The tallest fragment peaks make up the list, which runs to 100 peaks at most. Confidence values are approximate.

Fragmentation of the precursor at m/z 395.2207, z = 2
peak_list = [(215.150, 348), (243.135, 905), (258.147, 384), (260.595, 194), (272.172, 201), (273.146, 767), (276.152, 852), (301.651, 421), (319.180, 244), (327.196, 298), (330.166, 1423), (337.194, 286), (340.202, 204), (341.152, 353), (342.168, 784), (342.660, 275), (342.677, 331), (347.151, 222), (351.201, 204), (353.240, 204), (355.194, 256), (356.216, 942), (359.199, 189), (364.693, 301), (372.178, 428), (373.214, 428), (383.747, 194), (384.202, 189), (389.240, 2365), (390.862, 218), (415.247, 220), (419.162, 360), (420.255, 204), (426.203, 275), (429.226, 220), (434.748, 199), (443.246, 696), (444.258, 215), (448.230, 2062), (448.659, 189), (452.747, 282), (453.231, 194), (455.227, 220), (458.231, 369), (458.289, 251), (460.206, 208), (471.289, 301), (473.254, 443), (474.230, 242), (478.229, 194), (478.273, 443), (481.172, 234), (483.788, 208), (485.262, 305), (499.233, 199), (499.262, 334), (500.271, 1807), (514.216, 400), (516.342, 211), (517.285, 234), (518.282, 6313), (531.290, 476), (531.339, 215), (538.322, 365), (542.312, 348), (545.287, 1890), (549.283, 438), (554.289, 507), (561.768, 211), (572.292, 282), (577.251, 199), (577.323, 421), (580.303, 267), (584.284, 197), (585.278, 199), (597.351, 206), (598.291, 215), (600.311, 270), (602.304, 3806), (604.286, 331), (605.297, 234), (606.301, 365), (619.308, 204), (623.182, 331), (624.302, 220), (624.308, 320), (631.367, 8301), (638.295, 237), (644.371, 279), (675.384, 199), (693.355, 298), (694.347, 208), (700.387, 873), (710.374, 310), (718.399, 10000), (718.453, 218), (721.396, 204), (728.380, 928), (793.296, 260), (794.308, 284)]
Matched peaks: y(6) (718.399), y(5) (631.367), y(4) (518.282), y(3) (389.240), y(4)-H2O (500.271), internal SLE (330.166), internal LEL (356.216), internal LE (243.135), y(6)-H2O (700.387), y(2) (276.152), internal ELE (372.178), y(2)-H2O (258.147), internal LELE (485.262)
Top candidate: ASLELEK (more likely than not) / ASLEIEK (less likely)
The I/L forms fit the peaks equally well.
Observed mass: 788.427 Da

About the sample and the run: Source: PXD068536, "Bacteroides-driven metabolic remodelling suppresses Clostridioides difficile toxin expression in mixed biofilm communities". The analysed material came from Phocaeicola dorei CL02T00C15. Sample details: strain: CL02T00C15; medium: SAB+ broth. Proteins were cut into peptides with trypsin. What were the spectra measured on? timsTOF Pro.